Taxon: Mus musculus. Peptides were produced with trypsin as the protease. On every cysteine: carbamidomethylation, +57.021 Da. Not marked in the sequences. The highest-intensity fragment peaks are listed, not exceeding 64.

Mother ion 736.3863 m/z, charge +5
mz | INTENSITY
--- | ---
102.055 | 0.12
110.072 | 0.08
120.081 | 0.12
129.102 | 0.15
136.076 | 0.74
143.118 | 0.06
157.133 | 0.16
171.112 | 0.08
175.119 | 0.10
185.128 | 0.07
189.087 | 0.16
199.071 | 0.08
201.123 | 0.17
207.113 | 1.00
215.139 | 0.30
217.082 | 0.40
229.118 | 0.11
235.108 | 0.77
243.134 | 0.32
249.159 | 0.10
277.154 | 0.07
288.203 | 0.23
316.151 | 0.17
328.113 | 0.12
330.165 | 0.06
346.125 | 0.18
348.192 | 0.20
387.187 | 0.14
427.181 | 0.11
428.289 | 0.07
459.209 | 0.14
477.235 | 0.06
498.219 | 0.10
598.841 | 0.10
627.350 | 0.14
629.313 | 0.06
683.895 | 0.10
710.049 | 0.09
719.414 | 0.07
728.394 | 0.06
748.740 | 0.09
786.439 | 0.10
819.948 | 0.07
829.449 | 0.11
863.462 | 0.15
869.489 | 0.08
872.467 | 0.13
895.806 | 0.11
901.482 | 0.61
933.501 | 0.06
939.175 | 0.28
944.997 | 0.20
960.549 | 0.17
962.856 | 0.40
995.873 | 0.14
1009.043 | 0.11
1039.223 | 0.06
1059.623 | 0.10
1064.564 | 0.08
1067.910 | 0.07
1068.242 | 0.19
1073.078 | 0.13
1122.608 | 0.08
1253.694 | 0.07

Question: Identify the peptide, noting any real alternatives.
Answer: {"AYLESEVAISEELVQKYSNSALGHVNSTIKELR": 0.99}

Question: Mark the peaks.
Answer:
mz,ion
102.055,imm E
110.072,imm H
136.076,imm Y
143.118,VA-CO internal
157.133,AI-CO internal
171.112,VA internal
175.119,y1+
185.128,AI internal
189.087,ST internal
199.071,ES-H2O internal
201.123,IS internal
207.113,a2+
215.139,TI internal
217.082,ES internal
229.118,EV internal
235.108,b2+
243.134,LE internal
249.159,YL-CO internal
277.154,YL internal
288.203,y2+
316.151,SEV internal
328.113,ESE-H2O internal
330.165,LES internal
346.125,ESE internal
348.192,b3+
387.187,SEVA internal
459.209,LESE internal
477.235,b4+
598.841,y10++
627.350,y11++
683.895,y12++
719.414,y13++
748.740,y20+++
786.439,y21+++
819.948,y15++
829.449,y22+++
863.462,y16++
872.467,y23+++
901.482,y24+++
939.175,y25+++
944.997,y17++
960.549,y8+
962.856,y26+++
995.873,y27+++
1009.043,y18++
1059.623,y9+
1064.564,y19-NH3++
1067.910,y29+++
1068.242,y29+++ isotope
1073.078,y19++
1122.608,y20++
1253.694,y11+